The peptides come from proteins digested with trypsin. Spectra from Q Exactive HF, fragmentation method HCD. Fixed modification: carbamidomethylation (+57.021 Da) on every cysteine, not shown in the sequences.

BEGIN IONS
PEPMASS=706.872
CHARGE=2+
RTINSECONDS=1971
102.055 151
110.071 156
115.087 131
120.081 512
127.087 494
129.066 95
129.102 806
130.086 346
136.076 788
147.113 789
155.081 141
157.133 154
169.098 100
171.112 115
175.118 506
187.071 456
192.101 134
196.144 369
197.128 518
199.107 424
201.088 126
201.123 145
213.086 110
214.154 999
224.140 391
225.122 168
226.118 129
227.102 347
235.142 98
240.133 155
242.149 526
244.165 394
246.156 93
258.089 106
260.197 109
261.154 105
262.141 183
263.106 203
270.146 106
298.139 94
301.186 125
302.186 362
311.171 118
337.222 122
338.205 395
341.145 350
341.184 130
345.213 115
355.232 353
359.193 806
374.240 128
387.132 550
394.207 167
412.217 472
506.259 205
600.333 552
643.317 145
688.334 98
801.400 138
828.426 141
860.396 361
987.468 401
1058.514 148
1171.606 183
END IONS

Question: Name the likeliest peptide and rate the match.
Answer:
#1 QLLAGESNPENIK [very strong, 99%]

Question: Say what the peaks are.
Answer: 102.06 immonium E, 129.10 y1-H2O, 130.09 y1-NH3, 147.11 y1, 214.15 a2, 224.14 b2-H2O, 225.12 b2-NH3, 242.15 b2, 260.20 y2, 337.22 b3-H2O, 338.21 b3-NH3, 341.15 internal NPE, 355.23 b3, 374.24 y3, 600.33 y5, 801.40 y7, 987.47 y9, 1058.51 y10, 1171.61 y11

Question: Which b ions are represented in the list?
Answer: b2 and b3.

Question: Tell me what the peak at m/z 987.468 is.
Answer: Ion: y9. m/z: 987.468. Corresponds to the last 9 residues (GESNPENIK), charge 1+.

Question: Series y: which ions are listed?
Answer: y1, y2, y3, y5, y7, y9, y10 and y11.